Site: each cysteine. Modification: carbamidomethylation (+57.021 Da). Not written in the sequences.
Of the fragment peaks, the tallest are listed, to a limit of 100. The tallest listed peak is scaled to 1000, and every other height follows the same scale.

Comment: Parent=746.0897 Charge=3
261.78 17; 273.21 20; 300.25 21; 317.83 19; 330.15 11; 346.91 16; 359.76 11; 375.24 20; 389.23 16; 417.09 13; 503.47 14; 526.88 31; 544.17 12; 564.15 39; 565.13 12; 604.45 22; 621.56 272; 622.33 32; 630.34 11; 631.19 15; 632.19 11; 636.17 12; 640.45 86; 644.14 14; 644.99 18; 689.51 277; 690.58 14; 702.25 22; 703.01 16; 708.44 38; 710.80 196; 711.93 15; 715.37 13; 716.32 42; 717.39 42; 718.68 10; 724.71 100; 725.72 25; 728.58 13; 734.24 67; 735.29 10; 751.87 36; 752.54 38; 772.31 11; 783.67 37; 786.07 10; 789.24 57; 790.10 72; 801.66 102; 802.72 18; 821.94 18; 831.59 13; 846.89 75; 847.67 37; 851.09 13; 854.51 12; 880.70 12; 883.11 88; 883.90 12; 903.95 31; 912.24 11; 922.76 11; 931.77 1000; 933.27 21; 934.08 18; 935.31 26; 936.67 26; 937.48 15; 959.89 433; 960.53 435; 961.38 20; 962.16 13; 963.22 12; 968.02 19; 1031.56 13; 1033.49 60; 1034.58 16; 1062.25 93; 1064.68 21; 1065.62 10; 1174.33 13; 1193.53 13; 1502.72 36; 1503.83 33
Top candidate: LGFGPYVPVLEEFAITSLKR (secure, 99%)
Theoretical neutral mass: 2235.2303 Da
Precursor mass error: +7.6 ppm
Explained intensity: 59%
Neutral mass: 2235.247 Da
Order not fixed by the main ion series: P8-E11, A14-I15, T16-R20
Interpreted peaks:
| m/z | ion |
|---|---|
| 604.45 | y5 |
| 935.31 | y8 |
| 1064.68 | y9 |
| 1502.72 | y13 |
| 801.66 | y14^2+ |
| 883.11 | y15^2+ |
| 931.77 | y16^2+ |
| 621.56 | y16^3+ |
| 960.53 | y17^2+ |
| 640.45 | y17^3+ |
| 1033.49 | y18^2+ |
| 689.51 | y18^3+ |
| 1062.25 | y19^2+ |
| 708.44 | y19^3+ |
| 375.24 | b4 |
| 734.24 | b7 |
| 724.71 | b13^2+ |
| 735.29 | b7 isotope |
| 1065.62 | y9 isotope |
| 1503.83 | y13 isotope |

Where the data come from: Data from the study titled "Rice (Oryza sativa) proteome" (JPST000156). Sample origin: Oryza sativa. Digestion of the proteins employed trypsin. MS/MS acquired on LTQ Orbitrap. Fragment tolerance: 0.5 m/z.